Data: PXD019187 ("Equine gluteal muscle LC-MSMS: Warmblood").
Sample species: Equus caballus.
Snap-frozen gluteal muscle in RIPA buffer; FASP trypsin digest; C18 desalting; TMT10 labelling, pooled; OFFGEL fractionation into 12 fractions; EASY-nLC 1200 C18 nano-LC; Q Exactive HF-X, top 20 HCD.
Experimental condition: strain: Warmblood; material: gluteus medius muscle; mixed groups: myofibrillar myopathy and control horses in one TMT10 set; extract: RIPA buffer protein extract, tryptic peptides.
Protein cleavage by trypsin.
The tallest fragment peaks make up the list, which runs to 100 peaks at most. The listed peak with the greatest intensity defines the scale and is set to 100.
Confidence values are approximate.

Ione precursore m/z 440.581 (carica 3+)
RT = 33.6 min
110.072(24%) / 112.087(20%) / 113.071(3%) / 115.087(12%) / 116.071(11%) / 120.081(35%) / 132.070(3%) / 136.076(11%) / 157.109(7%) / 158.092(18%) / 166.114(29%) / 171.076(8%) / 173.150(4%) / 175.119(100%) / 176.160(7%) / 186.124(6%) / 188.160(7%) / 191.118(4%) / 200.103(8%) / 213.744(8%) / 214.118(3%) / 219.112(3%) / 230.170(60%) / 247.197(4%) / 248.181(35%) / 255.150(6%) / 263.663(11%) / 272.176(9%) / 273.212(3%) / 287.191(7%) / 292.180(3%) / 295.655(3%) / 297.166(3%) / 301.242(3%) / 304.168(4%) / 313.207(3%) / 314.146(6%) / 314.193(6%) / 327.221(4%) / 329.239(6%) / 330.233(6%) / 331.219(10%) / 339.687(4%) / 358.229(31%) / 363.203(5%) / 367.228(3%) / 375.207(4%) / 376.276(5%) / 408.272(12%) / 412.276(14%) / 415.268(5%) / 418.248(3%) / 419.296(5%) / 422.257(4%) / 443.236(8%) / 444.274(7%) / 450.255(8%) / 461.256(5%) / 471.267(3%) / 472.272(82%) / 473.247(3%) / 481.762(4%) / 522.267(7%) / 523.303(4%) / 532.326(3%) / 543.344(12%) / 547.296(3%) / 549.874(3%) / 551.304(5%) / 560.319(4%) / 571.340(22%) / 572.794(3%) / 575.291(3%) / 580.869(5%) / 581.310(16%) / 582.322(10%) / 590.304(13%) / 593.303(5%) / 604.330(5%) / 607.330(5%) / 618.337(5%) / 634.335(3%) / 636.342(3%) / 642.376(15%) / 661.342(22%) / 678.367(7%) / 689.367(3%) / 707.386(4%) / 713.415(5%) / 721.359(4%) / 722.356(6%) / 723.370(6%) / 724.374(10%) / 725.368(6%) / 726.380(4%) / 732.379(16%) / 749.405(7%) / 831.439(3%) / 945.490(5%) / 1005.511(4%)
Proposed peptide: (tmt)-QNVAAFERR (very strong, 99%)
Theoretical neutral mass: 1318.7309 Da | Matched intensity: 59% | Bond coverage: 7 of 8 | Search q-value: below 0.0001 | Neutral mass: 1318.721 Da | Order not shown by the fragments: F6-E7
Assignments: 112.087 -> R-17 immonium, 120.081 -> F immonium, 157.109 -> y1-18, 158.092 -> y1-17, 166.114 -> y2^2, 175.119 -> y1, 186.124 -> NV-28 internal, 191.118 -> AF-28 internal, 214.118 -> NV internal, 219.112 -> AF internal, 230.170 -> whole tag, 295.655 -> y4-17^2, 304.168 -> y4^2, 313.207 -> y2-18, 314.193 -> y2-17, 330.233 -> a1, 331.219 -> y2, 339.687 -> y5^2, 358.229 -> b1, 375.207 -> y6^2, 443.236 -> y3-17, 444.274 -> a2, 472.272 -> b2, 473.247 -> y8-17^2, 481.762 -> y8^2, 543.344 -> a3, 571.340 -> b3, 590.304 -> y4-17, 607.330 -> y4, 642.376 -> b4, 661.342 -> y5-17, 678.367 -> y5, 713.415 -> b5, 732.379 -> y6-17, 749.405 -> y6, 831.439 -> y7-17, 945.490 -> y8-17